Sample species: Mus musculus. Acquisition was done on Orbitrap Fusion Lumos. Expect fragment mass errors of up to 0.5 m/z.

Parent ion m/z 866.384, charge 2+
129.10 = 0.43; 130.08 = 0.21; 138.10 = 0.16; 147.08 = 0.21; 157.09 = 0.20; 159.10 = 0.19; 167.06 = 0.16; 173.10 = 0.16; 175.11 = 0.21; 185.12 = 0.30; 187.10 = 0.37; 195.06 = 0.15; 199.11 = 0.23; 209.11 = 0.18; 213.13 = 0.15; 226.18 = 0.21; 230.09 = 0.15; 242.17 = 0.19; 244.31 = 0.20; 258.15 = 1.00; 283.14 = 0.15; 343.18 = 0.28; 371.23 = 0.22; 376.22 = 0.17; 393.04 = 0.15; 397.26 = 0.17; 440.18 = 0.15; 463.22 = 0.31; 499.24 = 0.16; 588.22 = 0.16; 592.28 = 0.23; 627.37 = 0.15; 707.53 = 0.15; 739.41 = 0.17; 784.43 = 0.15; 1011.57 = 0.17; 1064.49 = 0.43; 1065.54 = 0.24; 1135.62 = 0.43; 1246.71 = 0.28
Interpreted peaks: {"y1 +K": 147.08, "y4 +SAA": 376.22, "y5 +S": 463.22, "y6 +E": 592.28, "y7 +F": 739.41, "b2 +AD": 187.10, "b3 +A": 258.15, "b4 +L": 371.23, "b5 +Q": 499.24, "b7 +AG": 627.37, "y1-H2O": 129.10, "y11-H3PO4": 1064.49, "y12-H3PO4": 1135.62, "a2": 159.10, "a3": 230.09, "a4": 343.18, "y11-H3PO4 13C": 1065.54}
Putative peptide: ADALQAGAS(ph)QFESSAAK (very strong)
Modifications: phosphorylation on S9
Calculated monoisotopic mass: 1730.7513 Da
Backbone bonds with an ion: 10 of 16
Protein: Vesicle-associated membrane protein 1 (Vamp1, Q62442)
Location: 69-85
Organism: Mus musculus
Neutral mass: 1730.753 Da
Residues the ladder does not order: A1-D2, A6-G7, A8-Q10, S14-A16